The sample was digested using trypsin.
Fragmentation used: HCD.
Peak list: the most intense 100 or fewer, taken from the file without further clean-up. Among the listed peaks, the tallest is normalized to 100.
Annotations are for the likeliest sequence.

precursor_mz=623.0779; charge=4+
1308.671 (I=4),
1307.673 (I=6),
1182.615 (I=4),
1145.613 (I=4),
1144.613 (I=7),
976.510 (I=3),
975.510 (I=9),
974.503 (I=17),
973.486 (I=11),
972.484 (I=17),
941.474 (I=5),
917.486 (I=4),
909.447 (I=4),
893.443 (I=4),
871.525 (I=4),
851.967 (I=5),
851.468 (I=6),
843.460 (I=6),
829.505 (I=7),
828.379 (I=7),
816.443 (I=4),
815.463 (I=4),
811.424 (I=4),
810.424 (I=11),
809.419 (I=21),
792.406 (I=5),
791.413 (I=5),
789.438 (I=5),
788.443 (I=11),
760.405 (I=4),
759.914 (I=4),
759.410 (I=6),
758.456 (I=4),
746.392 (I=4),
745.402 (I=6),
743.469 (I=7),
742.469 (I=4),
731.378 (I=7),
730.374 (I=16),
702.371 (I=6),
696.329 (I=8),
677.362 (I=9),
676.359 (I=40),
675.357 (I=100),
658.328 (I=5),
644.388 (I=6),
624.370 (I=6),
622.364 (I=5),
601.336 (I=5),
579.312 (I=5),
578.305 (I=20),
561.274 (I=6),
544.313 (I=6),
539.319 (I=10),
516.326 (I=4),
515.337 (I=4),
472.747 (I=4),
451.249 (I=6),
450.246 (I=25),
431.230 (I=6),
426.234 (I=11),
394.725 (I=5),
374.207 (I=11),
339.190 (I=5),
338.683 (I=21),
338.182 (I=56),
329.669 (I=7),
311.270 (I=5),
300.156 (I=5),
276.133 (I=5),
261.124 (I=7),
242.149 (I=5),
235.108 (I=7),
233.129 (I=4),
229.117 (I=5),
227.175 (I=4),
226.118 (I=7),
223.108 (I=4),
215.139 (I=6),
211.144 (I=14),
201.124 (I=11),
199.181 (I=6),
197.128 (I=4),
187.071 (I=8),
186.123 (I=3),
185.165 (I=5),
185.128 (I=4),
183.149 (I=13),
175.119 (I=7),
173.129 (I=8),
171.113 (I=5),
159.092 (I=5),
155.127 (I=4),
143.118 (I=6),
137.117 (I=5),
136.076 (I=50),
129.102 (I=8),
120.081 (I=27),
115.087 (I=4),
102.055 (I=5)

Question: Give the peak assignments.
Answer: y1 (175.12), y4 (450.25), y5 (578.31), y6 (675.36), y6^2 (338.18), y7 (788.44), y7^2 (394.73), y8 (917.49), y9 (974.50), y11 (1144.61), y12 (1307.67), y14^2 (759.41), b6 (696.33), b7 (809.42), b8 (972.48), b10 (1182.62), y5-NH3 (561.27), y6-NH3 (658.33), y6-NH3^2 (329.67), y13-NH3^2 (702.37), b7-H2O (791.41), internal GL-CO (143.12), internal GL (171.11), internal PL-CO (183.15), internal GK (186.12), internal GE (187.07), internal PL (211.14), internal PQ (226.12), internal PY-CO (233.13), internal PY (261.12), internal GFA (276.13), internal LGE (300.16), internal PYL (374.21), internal PLYG (431.23), internal PLYGL (544.31), internal PLYGLG (601.34), E immonium (102.06), F immonium (120.08), Y immonium (136.08), y6^2 iso1 (338.68), y4 iso1 (451.25), y5 iso1 (579.31), y6 iso1 (676.36), y6 iso2 (677.36), y14^2 iso1 (759.91), b7 iso1 (810.42), b7 iso2 (811.42), b8 iso1 (973.49), y9 iso1 (975.51), y9 iso2 (976.51), y11 iso1 (1145.61), y12 iso1 (1308.67)

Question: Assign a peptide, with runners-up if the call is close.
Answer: YGKSPYLYPLYGLGELPQGFAR 99%

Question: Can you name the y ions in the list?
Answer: y1, y4, y5, y6, y7, y8, y9, y11, y12 and y14.

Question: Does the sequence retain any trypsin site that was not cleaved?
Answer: Yes, 1; the enzyme did not cut after K3.

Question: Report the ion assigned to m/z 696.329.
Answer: m/z 696.329 is due to b6, that is, the first 6 residues (YGKSPY), charge 1+.